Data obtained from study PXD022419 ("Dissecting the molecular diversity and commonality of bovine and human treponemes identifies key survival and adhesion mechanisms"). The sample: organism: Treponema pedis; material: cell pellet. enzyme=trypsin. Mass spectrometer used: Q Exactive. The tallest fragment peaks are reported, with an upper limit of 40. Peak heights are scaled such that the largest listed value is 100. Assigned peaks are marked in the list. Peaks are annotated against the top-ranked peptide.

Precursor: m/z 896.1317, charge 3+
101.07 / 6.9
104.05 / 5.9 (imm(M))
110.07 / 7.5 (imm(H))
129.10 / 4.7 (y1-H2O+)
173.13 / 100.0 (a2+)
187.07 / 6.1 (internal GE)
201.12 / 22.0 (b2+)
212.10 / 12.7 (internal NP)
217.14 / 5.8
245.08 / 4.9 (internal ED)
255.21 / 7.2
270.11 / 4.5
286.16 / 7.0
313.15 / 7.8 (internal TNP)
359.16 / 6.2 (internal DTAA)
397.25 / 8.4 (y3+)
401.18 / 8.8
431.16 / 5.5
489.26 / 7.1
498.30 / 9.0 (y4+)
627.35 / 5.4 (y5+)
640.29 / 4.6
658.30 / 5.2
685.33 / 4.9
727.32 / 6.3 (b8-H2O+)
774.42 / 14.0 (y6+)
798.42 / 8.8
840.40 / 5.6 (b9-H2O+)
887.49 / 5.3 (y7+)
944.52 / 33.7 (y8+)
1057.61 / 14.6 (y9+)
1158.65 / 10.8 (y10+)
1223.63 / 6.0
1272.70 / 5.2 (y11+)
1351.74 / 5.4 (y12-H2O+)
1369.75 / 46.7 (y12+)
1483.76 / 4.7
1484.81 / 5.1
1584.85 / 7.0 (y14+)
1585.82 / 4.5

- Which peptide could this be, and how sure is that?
  TVGEDTAALMLTNPNTLGLFETHIK, 99%